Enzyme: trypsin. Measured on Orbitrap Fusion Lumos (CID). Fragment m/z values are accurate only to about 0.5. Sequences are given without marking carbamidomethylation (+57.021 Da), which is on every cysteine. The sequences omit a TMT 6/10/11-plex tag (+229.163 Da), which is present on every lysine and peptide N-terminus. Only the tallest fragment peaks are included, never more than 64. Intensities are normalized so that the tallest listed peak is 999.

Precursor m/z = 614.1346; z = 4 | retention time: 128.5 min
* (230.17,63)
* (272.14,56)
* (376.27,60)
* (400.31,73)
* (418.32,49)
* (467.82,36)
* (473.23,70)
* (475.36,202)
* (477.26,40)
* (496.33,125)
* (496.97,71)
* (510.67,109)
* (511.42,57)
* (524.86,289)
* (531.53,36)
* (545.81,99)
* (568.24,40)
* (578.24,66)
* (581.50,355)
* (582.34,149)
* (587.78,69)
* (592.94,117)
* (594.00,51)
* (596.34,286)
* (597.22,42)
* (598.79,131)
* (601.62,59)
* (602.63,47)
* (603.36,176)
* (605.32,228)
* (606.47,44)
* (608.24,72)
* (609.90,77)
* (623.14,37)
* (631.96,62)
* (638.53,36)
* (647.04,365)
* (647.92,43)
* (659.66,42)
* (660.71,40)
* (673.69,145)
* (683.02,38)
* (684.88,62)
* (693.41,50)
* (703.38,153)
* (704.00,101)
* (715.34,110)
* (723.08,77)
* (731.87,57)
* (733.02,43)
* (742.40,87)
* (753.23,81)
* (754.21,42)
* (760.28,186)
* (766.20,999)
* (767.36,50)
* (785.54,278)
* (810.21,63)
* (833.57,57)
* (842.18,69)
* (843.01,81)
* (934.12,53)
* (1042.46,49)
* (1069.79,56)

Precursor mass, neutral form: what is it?
Multiplying (m/z − 1.00728) by 4 gives a neutral mass of 2452.509 Da.

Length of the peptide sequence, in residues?
Its length is 14 residues.

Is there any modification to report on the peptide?
Modifications to report: none.

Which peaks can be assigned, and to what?
y1	376.27
b4^2+	475.36
y5^2+ or y10-H2O^3+	496.33
b5^2+	524.86
y6^2+	545.81
b6^2+	581.50
y7^2+	596.34
b7^2+	631.96
y8^2+	647.04
b8-H2O^2+	673.69
y9^2+	703.38
y10^2+	753.23
b10^2+	760.28
y11^2+	810.21
y13^2+	934.12

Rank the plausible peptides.
- KFTNVLTTVGSNKK - very strong

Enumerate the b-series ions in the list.
b4, b5, b6, b7 and b10.

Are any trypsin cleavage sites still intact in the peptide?
Number missed: 2, directly after K1 and K13.